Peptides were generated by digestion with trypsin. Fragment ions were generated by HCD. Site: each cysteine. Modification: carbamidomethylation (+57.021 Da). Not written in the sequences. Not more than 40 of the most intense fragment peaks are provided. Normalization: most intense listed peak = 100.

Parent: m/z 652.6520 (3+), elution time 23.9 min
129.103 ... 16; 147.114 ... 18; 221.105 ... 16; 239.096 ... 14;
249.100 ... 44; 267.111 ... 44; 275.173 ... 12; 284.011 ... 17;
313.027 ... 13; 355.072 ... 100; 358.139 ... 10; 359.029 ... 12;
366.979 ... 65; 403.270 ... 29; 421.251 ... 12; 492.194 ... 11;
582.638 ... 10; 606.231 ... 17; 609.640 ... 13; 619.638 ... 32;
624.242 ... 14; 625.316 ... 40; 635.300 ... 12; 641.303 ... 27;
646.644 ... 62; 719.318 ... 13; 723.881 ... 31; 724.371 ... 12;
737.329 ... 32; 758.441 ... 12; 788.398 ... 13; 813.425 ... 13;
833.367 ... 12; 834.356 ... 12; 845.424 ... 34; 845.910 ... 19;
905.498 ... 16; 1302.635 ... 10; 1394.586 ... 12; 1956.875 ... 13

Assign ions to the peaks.
y1 147.114, y2 275.173, y3 403.270, y7 905.498, y12^2+ 723.881, y13^2+ 788.398, y14^2+ 845.424, y15^3+ 609.640, b2 267.111, b5 624.242, b6 737.329, y1-H2O 129.103, y14-CH4SO^2+ 813.425, b2-H2O 249.100, b5-H2O 606.231, b6-H2O 719.318, b7-H2O 833.367, precursor-H2O^3+ 646.644, internal-NEN 358.139

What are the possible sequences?
1) EHNENLNAEM[+15.9949]QNLKQK (confidence 0.99)